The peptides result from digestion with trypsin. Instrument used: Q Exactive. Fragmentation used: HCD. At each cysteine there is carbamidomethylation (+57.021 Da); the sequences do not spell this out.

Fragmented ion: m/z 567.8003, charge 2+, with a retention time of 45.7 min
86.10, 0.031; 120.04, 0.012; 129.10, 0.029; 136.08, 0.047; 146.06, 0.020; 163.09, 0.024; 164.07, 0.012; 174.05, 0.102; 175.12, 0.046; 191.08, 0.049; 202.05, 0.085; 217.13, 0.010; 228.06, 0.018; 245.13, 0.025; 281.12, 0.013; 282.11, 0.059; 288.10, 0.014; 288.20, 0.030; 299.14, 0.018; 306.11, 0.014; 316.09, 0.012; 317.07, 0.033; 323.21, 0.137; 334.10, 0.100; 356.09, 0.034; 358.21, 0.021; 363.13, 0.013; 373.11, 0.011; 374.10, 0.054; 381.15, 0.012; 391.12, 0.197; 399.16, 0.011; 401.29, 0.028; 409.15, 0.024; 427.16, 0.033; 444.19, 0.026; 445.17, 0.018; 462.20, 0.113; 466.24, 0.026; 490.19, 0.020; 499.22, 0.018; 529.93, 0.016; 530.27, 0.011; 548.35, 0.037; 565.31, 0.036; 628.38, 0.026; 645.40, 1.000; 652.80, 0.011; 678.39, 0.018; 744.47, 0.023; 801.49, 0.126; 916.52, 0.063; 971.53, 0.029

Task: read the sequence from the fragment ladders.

Precursor m/z 567.8003, charge 2+, neutral mass 1133.586 Da.

y series, reading in from the C-terminus, initial value water plus a proton (19.018):
y1 175.12: +156.10 = R
y2 288.20: +113.08 = L/I
y3 401.29: +113.09 = L/I
y4 548.35: +147.06 = F
y5 645.40: +97.05 = P
y6 744.47: +99.07 = V
y7 801.49: +57.02 = G
y8 916.52: +115.03 = D
Whole peptide (MH+) minus the last y ion: 218.07 = tentatively A + M(+15.99), or M + S, order unknown

b series, read from the N-terminus, starting from a proton (1.007):
b 334.10: +333.09 = residues not identified by this step
b 391.12: +57.02 = G
b 490.19: +99.07 = V

Combined: [gap 218.07]DGVPFLLR. These steps give only the mass of each gap. Read L as L or I.

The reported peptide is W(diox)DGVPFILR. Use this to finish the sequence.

Gap 218.07 -> W(diox) (218.069)
Peptide mass: 1133.587 Da (calculated).

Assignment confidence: probable
Ions assigned:
| m/z | ion |
|---|---|
| 86.10 | Imm-L/I |
| 175.12 | y1 |
| 191.08 | a1 |
| 217.13 | internal-PF-CO |
| 245.13 | internal-PF |
| 288.20 | y2 |
| 306.11 | a2 |
| 316.09 | b2-H2O |
| 323.21 | y5++ |
| 334.10 | b2 |
| 358.21 | internal-PFI |
| 363.13 | a3 |
| 373.11 | b3-H2O |
| 391.12 | b3 |
| 401.29 | y3 |
| 462.20 | a4 |
| 490.19 | b4 |
| 548.35 | y4 |
| 628.38 | y5-NH3 |
| 645.40 | y5 |
| 744.47 | y6 |
| 801.49 | y7 |
| 916.52 | y8 |